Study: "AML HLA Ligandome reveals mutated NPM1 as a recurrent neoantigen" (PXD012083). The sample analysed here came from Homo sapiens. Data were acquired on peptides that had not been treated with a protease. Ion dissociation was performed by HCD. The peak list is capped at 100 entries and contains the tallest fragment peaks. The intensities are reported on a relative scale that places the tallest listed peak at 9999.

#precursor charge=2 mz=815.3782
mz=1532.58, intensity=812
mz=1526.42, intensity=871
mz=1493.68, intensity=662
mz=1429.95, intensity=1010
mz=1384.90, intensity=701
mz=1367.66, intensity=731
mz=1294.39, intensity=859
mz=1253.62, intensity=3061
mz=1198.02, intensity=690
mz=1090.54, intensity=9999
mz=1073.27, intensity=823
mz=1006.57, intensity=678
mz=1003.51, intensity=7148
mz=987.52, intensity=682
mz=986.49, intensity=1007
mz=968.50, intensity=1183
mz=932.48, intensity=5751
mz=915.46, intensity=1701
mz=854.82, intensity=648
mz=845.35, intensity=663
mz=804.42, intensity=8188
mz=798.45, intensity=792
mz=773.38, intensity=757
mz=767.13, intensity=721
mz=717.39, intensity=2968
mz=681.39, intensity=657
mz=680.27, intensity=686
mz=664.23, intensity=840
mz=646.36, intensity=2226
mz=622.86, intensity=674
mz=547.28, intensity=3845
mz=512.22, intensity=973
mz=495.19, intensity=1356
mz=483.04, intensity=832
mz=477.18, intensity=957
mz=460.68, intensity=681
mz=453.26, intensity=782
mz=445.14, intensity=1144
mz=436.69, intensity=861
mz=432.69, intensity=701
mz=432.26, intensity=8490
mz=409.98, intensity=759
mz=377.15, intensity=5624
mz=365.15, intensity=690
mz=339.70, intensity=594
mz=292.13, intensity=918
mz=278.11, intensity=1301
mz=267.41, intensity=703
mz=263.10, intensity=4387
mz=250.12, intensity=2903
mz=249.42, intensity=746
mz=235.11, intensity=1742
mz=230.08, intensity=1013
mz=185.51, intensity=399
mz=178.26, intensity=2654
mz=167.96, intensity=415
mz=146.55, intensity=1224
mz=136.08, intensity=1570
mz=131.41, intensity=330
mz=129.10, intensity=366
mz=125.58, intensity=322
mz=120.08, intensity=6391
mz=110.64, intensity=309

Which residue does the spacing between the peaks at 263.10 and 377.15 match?
For a gap of 114.05, the match is asparagine (N), with residue mass 114.04.

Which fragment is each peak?
432.26 is y4; 547.28 is y5 +D; 646.36 is y6 +V; 717.39 is y7 +A; 804.42 is y8 +S; 932.48 is y9 +Q; 1003.51 is y10 +A; 1090.54 is y11 +S; 1253.62 is y12 +Y; 1367.66 is y13 +N; 263.10 is b2 +FD; 377.15 is b3 +N; 915.46 is y9-17; 986.49 is y10-17; 680.27 is b6-18; 235.11 is a2; 230.08 is int. DN; 250.12 is int. NY-28; 278.11 is int. NY; 365.15 is int. NYS; 120.08 is immonium F; 136.08 is immonium Y

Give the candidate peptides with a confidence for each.
- FDNYSAQSAVDGRTV	99%

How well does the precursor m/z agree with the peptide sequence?
The calculated value is m/z 815.3788, and the resulting error is -0.7 ppm.

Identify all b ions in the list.
b2 and b3.